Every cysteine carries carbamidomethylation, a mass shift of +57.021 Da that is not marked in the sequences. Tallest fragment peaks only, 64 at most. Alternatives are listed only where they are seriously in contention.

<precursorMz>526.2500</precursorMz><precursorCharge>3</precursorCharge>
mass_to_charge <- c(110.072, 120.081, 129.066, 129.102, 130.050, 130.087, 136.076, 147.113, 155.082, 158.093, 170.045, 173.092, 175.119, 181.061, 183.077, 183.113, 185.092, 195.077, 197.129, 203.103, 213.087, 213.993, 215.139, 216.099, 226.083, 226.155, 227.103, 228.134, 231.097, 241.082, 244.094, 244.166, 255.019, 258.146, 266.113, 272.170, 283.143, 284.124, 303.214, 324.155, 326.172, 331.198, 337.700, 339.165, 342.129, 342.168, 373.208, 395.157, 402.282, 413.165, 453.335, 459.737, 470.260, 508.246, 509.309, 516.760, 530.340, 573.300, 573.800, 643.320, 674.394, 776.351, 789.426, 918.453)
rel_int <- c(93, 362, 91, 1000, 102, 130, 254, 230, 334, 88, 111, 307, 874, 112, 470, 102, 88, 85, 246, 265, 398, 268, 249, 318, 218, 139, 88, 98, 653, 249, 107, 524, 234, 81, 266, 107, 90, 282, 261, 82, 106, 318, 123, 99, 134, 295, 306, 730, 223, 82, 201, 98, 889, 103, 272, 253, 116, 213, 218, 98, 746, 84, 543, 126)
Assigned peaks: y1 +R at 175.119; y2 +K at 303.214; y3 +V at 402.282; y4 +Q at 530.340; y6 +GS at 674.394; y6^2 at 337.700; y7 +D at 789.426; y8^2 +E at 459.737; y9^2 +N at 516.760; y10^2 +L at 573.300; y1-NH3 at 158.093; y9-NH3^2 at 508.246; b2-H2O at 183.077; b3-H2O at 284.124; b4-H2O at 413.165; a2 at 173.092; y10^2 M+1 at 573.800
Putative peptide: EATELNEDGSQVKR selected as M+1 - likely, 65%; else EATELN[+0.9840]EDGSQVKR - long shot, 25%
A deamidated peptide is hard to tell from a heavier isotope of the unmodified one.
Species: Homo sapiens

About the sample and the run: Species: Homo sapiens. The peptides result from digestion with trypsin. Note that fragmentation was by HCD.